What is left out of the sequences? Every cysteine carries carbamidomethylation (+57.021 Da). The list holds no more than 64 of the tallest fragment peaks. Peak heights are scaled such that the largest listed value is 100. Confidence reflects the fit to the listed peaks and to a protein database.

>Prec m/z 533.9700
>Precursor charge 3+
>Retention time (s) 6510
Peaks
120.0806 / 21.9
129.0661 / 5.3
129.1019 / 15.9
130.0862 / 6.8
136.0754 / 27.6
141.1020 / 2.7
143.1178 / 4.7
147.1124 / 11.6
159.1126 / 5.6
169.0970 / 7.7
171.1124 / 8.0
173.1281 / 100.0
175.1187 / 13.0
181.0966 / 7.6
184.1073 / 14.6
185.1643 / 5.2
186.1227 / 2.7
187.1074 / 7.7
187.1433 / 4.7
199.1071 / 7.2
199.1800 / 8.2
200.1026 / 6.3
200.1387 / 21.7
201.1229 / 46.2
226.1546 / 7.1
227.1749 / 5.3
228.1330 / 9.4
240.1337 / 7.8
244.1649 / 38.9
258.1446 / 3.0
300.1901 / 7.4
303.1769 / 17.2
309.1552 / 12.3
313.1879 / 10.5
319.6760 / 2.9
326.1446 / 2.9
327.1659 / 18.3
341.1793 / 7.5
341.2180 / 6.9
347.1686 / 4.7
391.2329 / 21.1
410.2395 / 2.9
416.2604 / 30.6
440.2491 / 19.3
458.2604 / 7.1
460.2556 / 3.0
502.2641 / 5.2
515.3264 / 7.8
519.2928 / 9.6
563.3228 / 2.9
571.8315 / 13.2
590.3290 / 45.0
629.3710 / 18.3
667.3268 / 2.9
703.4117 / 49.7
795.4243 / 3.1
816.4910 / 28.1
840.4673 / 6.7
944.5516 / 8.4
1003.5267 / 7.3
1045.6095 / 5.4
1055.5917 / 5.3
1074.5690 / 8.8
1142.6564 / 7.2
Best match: SLVSAPTQILAQFPK
Certainty: high, 90%
Molecular formula: C74H122N18O21
Theoretical neutral mass: 1598.9032 Da
Precursor mass error: -9.4 ppm
Protein's organism: Homo sapiens
Order not shown by the fragments: S1-L2, S4-A5
What each peak is: 173.1281 [a2]; 703.4117 [y6]; 201.1229 [b2]; 590.3290 [y5]; 244.1649 [y2]; 816.4910 [y7]; 120.0806 [F immonium]; 391.2329 [y3]; 440.2491 [b5-H2O]; 327.1659 [internal PTQ]; 129.1019 [y1-H2O]; 571.8315 [y10(2+)]; 309.1552 [internal PTQ-H2O]; 147.1124 [y1]; 313.1879 [internal LAQ]; 519.2928 [y4]; 944.5516 [y8]; 199.1800 [internal IL-CO]; 171.1124 [internal PT-CO]; 240.1337 [internal VSA-H2O]; 187.1074 [internal VS]; 169.0970 [internal AP]; 181.0966 [internal PT-H2O]; 300.1901 [b3]; 199.1071 [internal PT]; 1142.6564 [y10]; 226.1546 [y2-H2O]; 458.2604 [b5]; 130.0862 [y1-NH3]; 200.1026 [internal AQ]; 159.1126 [internal VS-CO]; 1045.6095 [y9]; 227.1749 [internal IL]; 502.2641 [y4-NH3]; 347.1686 [internal AQF]; 460.2556 [internal LAQF]; 258.1446 [internal VSA]; 563.3228 [y10-NH3(2+)]; 141.1020 [internal AP-CO]

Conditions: organism=Homo sapiens. Sample details: run type: fraction series; strain: HEK293; material: cells; dose: 1 mg peptide; fraction: 06. Digestion of the proteins employed trypsin. Note that fragmentation was by HCD.